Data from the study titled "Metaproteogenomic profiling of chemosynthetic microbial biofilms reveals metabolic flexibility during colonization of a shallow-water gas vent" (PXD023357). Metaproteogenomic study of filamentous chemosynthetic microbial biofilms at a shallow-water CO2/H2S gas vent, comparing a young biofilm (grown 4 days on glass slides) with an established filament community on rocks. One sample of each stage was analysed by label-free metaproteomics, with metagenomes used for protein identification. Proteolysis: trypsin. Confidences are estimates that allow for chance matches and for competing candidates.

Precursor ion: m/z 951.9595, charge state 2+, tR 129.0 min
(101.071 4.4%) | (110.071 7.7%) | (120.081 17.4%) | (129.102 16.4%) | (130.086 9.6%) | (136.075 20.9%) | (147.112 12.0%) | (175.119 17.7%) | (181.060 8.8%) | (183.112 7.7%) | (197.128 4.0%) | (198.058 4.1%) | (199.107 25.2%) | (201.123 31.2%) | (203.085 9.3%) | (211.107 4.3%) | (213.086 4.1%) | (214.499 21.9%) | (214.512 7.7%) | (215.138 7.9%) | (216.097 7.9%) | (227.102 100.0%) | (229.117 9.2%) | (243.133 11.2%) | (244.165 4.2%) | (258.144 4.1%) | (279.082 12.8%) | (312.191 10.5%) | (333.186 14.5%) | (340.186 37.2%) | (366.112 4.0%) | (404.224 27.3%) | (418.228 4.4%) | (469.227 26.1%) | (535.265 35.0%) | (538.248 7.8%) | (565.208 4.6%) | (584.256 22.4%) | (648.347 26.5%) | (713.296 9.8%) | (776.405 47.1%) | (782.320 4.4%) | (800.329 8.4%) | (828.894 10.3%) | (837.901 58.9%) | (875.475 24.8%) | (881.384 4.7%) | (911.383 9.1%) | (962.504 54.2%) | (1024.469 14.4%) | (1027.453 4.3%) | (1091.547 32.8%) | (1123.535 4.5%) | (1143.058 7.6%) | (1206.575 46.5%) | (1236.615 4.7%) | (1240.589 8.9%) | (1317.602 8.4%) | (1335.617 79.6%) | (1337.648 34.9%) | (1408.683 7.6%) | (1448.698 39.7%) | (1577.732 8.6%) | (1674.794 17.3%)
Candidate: EVPEIEDESVQIMASAR
Conf.: confident, 99%
Cleavages seen: 14 of 16 | Residues whose order the peaks leave open: E1-V2, S15-A16
Peak assignments: [(101.071, "imm. Q"), (175.119, "y1"), (197.128, "internal VP"), (199.107, "internal PE-CO"), (201.123, "a2"), (203.085, "internal MA"), (211.107, "b2-H2O"), (215.138, "internal EI-CO"), (227.102, "internal PE"), (229.117, "b2"), (243.133, "internal EI"), (333.186, "y3"), (340.186, "internal PEI"), (404.224, "y4"), (469.227, "internal PEIE"), (535.265, "y5"), (584.256, "internal PEIED"), (648.347, "y6"), (713.296, "internal PEIEDE"), (776.405, "y7"), (828.894, "y15-H2O++"), (837.901, "y15++"), (875.475, "y8"), (962.504, "y9"), (1091.547, "y10"), (1206.575, "y11"), (1317.602, "y12-H2O"), (1335.617, "y12"), (1448.698, "y13"), (1577.732, "y14"), (1674.794, "y15")]